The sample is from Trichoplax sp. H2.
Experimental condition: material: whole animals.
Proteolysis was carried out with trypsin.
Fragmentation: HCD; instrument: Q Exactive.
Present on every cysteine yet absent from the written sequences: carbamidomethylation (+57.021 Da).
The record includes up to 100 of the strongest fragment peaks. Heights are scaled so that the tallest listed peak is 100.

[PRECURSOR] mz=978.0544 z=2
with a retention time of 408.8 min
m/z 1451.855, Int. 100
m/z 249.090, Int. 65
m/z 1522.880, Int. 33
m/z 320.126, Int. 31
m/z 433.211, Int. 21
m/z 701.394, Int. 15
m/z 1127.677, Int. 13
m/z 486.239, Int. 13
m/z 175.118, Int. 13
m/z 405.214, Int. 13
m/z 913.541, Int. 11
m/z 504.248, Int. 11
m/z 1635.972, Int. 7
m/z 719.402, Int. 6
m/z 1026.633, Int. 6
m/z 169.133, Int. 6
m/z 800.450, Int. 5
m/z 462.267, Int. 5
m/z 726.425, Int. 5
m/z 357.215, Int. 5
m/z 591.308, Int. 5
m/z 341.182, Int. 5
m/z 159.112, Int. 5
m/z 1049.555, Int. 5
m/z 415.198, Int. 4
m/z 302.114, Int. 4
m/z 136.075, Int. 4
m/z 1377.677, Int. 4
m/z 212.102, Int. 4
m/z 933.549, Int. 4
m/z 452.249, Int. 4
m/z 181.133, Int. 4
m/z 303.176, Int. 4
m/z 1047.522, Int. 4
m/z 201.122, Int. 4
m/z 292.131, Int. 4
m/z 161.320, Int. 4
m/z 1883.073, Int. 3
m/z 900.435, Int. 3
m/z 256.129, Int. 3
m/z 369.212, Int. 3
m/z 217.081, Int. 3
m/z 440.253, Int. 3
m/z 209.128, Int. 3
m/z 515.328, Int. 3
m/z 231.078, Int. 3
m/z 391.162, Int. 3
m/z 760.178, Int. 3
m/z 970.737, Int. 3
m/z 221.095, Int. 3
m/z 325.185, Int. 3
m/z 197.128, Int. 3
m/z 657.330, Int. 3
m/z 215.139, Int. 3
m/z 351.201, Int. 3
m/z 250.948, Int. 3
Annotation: 175.118 is y1 +R; 303.176 is y3 +GA; 515.328 is y5 +LV; 701.394 is y7 +GE; 800.450 is y8 +V; 913.541 is y9 +L; 1026.633 is y10 +L; 1127.677 is y11 +T; 1451.855 is y14 +PNL; 726.425 is y14^2+; 1522.880 is y15 +A; 1635.972 is y16 +I; 249.090 is b2 +M(+15.99)T; 320.126 is b3 +A; 433.211 is b4 +I; 504.248 is b5 +A; 231.078 is b2-H2O; 256.129 is b3-CH4SO; 302.114 is b3-H2O; 369.212 is b4-CH4SO; 415.198 is b4-H2O; 486.239 is b5-H2O; 221.095 is a2; 292.131 is a3; 405.214 is a4; 197.128 is internal-LT-H2O; 212.102 is internal-PN; 215.139 is internal-LT; 325.185 is internal-PNL; 357.215 is internal-TAIA
First choice: M(+15.99)TAIAPNLTLLVGELVGAR
ID confidence: 99%
Mods: oxidation on M1
Molecular formula: C86H151N23O26S
Calculated monoisotopic mass: 1954.0921 Da
Bond coverage: 12 of 18
Protein: Nucleolar protein 58 (TRIADDRAFT_30778, B3S885)
Protein positions: 280-298
Residues whose order the peaks leave open: M1-T2, P6-L8, G13-E14, L15-V16, G17-A18